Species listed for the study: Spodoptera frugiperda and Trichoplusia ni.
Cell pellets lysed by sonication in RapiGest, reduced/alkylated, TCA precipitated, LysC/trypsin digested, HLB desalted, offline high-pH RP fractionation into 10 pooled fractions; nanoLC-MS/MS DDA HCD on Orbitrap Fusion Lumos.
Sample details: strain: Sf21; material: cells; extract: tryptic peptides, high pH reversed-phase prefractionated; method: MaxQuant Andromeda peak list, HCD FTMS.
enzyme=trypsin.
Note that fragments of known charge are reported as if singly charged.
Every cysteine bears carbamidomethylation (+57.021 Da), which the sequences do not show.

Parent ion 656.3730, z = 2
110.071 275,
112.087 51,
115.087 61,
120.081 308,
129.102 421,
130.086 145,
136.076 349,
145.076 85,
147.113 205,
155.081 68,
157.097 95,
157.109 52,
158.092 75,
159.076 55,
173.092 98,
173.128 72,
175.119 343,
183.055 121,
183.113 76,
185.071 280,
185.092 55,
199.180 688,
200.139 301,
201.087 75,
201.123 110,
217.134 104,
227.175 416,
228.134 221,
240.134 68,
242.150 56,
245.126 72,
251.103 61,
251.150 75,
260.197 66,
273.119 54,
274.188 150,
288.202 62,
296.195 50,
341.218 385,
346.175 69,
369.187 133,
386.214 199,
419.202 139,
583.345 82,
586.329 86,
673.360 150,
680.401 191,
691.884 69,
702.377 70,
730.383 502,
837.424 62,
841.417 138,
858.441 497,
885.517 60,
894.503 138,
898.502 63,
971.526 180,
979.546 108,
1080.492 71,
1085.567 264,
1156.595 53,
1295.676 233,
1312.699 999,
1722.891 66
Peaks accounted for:
112.087,R-NH3 immonium
157.109,y1-H2O
158.092,y1-NH3
175.119,y1
199.180,a2
227.175,b2
273.119,internal QGS
341.218,b3
369.187,y3-NH3
386.214,y3
586.329,y5
673.360,y6
730.383,y7
841.417,y8-NH3
858.441,y8
971.526,y9
1085.567,y10
ID: ILNIQGSSLPNR [99%]
Monoisotopic mass: 1310.7306 Da
Share of listed intensity explained: 39%
Cleavages seen: 8 of 11
Cleavage: one end was not made by the enzyme
Residues the ladder does not order: S8-L9, P10-N11